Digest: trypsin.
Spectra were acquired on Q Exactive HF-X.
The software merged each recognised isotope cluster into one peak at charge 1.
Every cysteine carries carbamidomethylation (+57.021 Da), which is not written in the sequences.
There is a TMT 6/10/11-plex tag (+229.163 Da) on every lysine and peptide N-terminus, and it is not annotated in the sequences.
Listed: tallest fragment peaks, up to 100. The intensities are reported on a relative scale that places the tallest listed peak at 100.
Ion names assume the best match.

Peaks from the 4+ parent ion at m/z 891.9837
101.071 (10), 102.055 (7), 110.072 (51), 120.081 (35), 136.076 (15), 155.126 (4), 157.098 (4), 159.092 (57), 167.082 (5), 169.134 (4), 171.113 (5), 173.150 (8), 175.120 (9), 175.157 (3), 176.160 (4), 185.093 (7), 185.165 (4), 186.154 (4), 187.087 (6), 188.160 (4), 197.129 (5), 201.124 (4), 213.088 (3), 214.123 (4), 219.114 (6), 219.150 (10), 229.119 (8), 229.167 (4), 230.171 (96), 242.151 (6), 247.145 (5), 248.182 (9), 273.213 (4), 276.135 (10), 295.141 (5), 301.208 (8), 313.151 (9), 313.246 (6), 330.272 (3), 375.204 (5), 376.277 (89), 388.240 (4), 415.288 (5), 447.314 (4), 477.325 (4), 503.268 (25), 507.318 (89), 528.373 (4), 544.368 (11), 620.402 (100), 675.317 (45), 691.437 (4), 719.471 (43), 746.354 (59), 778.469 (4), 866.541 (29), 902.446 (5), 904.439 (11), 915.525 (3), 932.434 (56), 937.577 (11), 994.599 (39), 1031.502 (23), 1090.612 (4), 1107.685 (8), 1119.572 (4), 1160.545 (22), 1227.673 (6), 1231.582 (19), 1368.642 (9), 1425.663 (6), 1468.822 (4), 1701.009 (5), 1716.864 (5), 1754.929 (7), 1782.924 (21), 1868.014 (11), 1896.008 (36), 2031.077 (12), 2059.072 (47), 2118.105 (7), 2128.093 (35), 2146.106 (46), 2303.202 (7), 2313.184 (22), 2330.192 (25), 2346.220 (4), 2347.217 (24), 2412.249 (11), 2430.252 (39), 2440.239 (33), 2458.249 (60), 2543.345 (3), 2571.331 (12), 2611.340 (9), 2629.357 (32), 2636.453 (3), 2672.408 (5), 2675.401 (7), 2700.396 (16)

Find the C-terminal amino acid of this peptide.
The residue is lysine (K).

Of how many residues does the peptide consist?
The peptide has 27 residues.

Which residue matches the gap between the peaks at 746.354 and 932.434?
Observed difference: 186.080. Matching residue: tryptophan (W). Residue mass: 186.079.

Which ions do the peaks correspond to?
620.40 y3, 230.17 cleaved tag, 376.28 y1, 507.32 y2, 2458.25 b19, 746.35 b6, 159.09 immonium W, 932.43 b7, 110.07 immonium H, 2059.07 b15, 2146.11 b16, 675.32 b5, 719.47 y4, 994.60 y7, 2430.25 a19, 1896.01 b14, 120.08 immonium F, 2128.09 b16-H2O, 2440.24 b19-H2O, 866.54 y5, 2330.19 b18, 503.27 b3, 1031.50 b8, 1160.55 b9, 1782.92 b13, 1231.58 b10, 136.08 immonium Y, 2571.33 b20, 2031.08 a15, 904.44 a7, 1868.01 a14, 937.58 y6, 276.14 GAF internal, 101.07 immonium Q, 219.15 FV-CO internal, 313.15 PSQ internal, 1368.64 b11, 2611.34 b21-NH3, 301.21 b1, 1107.69 y8, 229.12 VE internal, 1754.93 a13, 2118.11 a16, 185.09 SP internal, 102.06 immonium E, 1425.66 b12, 242.15 QI internal, 219.11 AF internal, 375.20 GAFV internal, 415.29 GK internal, 171.11 IG internal, 295.14 PSQ-H2O internal, 167.08 SP-H2O internal, 247.15 FV internal, 201.12 VE-CO internal, 157.10 SP-CO internal, 691.44 GKLY internal, 273.21 a1, 388.24 b2, 528.37 GKL internal, 2543.35 a20

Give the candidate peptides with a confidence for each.
ASN(+0.98)GDAWVEAHGKLYSPSQIGAFVLMK
Reliability: 0.99
Close rivals: n/a

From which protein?
Stress-70 protein, mitochondrial (HSPA9, P38646), residues 147 to 173.

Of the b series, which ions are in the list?
b1, b2, b3, b5, b6, b7, b8, b9, b10, b11, b12, b13, b14, b15, b16, b18, b19 and b20.